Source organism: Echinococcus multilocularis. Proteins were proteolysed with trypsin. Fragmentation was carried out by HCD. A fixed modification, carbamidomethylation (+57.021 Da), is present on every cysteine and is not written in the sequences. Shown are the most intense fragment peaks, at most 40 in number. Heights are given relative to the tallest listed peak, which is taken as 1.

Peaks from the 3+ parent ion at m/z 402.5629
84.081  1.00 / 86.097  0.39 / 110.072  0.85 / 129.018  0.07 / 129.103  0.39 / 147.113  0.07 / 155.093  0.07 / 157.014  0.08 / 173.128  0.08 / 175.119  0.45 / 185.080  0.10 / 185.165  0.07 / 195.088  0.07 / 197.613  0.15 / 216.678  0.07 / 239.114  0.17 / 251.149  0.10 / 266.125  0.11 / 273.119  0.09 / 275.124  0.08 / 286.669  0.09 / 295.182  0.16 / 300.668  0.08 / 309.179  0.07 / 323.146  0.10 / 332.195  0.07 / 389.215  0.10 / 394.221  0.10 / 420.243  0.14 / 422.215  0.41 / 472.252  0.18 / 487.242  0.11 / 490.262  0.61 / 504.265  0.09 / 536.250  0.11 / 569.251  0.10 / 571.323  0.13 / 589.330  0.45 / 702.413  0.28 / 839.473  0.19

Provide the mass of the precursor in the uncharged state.
1204.667 Da, found by subtracting 1.00728 from the m/z and multiplying the difference by 3.

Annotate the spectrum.
ion	m/z
y1 +R	175.119
y3 +VD	389.215
y4 +T	490.262
y5 +V	589.330
y6 +L	702.413
y7 +H	839.473
y7++	420.243
b4	504.265
b5++ +L	309.179
y2-NH3	273.119
y4-H2O	472.252
y5-H2O	571.323
b4-NH3	487.242
b5-NH3++	300.668
internal TH	239.114
internal HL	251.149
internal HH	275.124
Imm-K-NH3	84.081
Imm-L/I	86.097
Imm-H	110.072

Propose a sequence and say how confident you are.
{"KTHHLVTVDR": "high, 99%"}